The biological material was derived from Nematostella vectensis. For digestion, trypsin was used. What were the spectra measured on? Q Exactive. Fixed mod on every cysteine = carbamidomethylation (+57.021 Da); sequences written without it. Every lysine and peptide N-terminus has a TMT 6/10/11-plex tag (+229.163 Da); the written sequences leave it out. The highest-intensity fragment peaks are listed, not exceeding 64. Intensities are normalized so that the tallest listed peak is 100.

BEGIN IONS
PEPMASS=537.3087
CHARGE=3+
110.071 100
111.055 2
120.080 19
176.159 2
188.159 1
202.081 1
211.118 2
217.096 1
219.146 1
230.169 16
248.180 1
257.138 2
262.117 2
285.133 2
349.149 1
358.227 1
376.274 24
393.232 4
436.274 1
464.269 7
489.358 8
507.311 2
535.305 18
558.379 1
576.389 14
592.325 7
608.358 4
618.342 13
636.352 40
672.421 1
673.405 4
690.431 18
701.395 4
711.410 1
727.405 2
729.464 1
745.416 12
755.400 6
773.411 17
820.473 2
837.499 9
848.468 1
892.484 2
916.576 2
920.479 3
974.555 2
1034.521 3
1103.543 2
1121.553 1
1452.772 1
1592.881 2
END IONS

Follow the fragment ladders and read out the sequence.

The precursor's neutral mass is 1608.904 Da, given m/z 537.3087 and charge 3+.

The y series goes from the C-terminus, and its starting value is water plus a proton (19.018):
y1 376.274: +357.256 = K(+229.16)
y2 489.358: +113.084 = L/I
y3 576.389: +87.031 = S
y4 690.431: +114.042 = N
y5 837.499: +147.068 = F
y6 974.555: +137.056 = H
Step from the last y ion to MH+: 635.36 = a gap that this step does not resolve

Reading the b ions from the N-terminus, with a proton (1.007) as the start:
b1 393.232: +392.225 = Y with the terminal +229.16
b2 464.269: +71.037 = A
b3 535.305: +71.036 = A
b4 636.352: +101.047 = T
b5 773.411: +137.059 = H
b6 920.479: +147.068 = F
b7 1034.521: +114.042 = N
b8 1121.553: +87.032 = S
The last b ion falls 470.35 short of MH+ minus water, which corresponds to maybe K(+229.16) + L/I; order not shown

The matched peptide is YAATHFNSIK, calculated mass 1608.903 Da. Note that the steps do not separate L from I.

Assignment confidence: 0.99
Peak annotations: 110.07 Imm-H | 120.08 Imm-F | 202.08 int. NS | 230.17 intact tag | 257.14 int. HF-CO | 262.12 int. FN | 285.13 int. HF | 349.15 int. FNS | 376.27 y_1 | 393.23 b_1 | 436.27 a_2 | 464.27 b_2 | 489.36 y_2 | 507.31 a_3 | 535.31 b_3 | 558.38 y_3-H2O | 576.39 y_3 | 608.36 a_4 | 618.34 b_4-H2O | 636.35 b_4 | 672.42 y_4-H2O | 673.41 y_4-NH3 | 690.43 y_4 | 745.42 a_5 | 755.40 b_5-H2O | 773.41 b_5 | 820.47 y_5-NH3 | 837.50 y_5 | 892.48 a_6 | 920.48 b_6 | 974.56 y_6 | 1034.52 b_7 | 1103.54 b_8-H2O | 1121.55 b_8